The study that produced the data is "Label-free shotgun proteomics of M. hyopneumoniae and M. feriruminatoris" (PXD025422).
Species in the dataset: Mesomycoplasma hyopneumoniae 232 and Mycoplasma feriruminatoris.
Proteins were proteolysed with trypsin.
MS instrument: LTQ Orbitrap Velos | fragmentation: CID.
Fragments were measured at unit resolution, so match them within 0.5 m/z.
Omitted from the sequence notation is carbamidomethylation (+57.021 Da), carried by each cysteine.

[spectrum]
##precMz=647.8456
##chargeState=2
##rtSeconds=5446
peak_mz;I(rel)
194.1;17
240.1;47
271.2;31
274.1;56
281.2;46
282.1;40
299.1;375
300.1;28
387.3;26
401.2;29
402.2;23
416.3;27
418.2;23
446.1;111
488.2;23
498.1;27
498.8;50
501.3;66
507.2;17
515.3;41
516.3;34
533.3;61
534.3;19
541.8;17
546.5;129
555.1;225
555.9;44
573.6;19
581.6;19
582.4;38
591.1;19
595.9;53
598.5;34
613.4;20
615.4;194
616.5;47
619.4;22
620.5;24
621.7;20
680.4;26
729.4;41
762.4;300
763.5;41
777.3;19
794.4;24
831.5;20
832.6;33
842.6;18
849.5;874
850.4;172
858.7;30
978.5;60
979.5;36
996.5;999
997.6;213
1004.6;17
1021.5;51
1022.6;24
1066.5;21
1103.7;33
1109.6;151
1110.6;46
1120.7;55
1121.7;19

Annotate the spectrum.
274.1  y2
387.3  y3
501.3  y4
615.4  y5
762.4  y6
849.5  y7
996.5  y8
498.8  y8^2+
1109.6  y9
555.1  y9^2+
299.1  b3
446.1  b4
533.3  b5
680.4  b6
794.4  b7
1021.5  b9
1120.7  b10
831.5  y7-H2O
978.5  y8-H2O
546.5  y9-H2O^2+
281.2  b3-H2O
515.3  b5-H2O
777.3  b7-NH3
271.2  a3
418.2  a4
534.3  b5 isotope
616.5  y5 isotope
763.5  y6 isotope
850.4  y7 isotope
997.6  y8 isotope
1022.6  b9 isotope
1110.6  y9 isotope
1121.7  b10 isotope

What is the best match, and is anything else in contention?
NALFSFNNLVR (highly likely)